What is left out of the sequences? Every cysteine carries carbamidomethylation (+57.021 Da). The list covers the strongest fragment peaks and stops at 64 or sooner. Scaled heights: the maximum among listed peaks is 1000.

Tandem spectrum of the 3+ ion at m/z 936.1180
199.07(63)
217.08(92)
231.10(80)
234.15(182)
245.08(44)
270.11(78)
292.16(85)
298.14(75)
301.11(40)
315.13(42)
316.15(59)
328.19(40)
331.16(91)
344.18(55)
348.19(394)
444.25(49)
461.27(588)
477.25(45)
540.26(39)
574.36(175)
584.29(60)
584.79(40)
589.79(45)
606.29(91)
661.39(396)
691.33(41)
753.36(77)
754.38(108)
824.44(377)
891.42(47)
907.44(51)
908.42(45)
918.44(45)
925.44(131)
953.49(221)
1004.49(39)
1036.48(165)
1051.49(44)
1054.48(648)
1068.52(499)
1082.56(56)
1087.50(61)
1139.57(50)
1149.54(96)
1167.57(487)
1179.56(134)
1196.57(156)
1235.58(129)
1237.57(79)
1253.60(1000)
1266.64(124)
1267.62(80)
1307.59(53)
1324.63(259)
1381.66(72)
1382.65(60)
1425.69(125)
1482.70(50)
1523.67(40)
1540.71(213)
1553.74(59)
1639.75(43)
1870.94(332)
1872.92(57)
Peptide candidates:
1. YKGQEFATEIVDTAGQDEYSILNSK: 0.99
Modifications: none
Theoretical neutral mass: 2805.3345 Da
Residues whose order the peaks leave open: Y1-K2, G3-Q4, A7-T8, S24-K25
Peak labels: 1253.60 y11; 1054.48 b9; 461.27 y4; 1068.52 y9; 1167.57 b10; 661.39 y6; 348.19 y3; 824.44 y7; 1324.63 y12; 953.49 y8; 1540.71 y14; 234.15 y2; 574.36 y5; 1036.48 b9-H2O; 1196.57 y10; 1179.56 y10-NH3; 925.44 b8; 1235.58 y11-H2O; 1425.69 y13; 1266.64 b11; 1149.54 b10-H2O; 217.08 DT internal; 331.16 y3-NH3; 606.29 b5; 292.16 b2; 231.10 TE internal; 753.36 b6; 298.14 VDT-H2O internal; 1381.66 b12; 199.07 DT-H2O internal; 584.29 b10²⁺; 1553.74 b14; 316.15 VDT internal; 1307.59 y12-NH3; 907.44 b8-H2O; 1482.70 b13; 1139.57 a10; 444.25 y4-NH3; 477.25 b4; 918.44 b17-H2O²⁺; 589.79 y10-H2O²⁺; 908.42 b8-NH3; 245.08 DE internal; 1051.49 y9-NH3; 1639.75 y15; 315.13 GQE internal; 691.33 b12²⁺; 1523.67 y14-NH3; 301.11 GQD internal; 328.19 IVD internal

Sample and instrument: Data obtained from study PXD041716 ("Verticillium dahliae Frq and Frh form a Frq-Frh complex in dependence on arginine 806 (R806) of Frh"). Origin (species): Verticillium dahliae JR2. Recorded for this sample: strain: JR2; material: mycelium; medium: simulated xylem medium; time: 2 days; extract: GFP pull-down eluate. The proteins had been digested by trypsin. Mass spectrometer used: Q Exactive HF. Where isotope peaks gave a fragment's charge, it was converted to its singly charged m/z.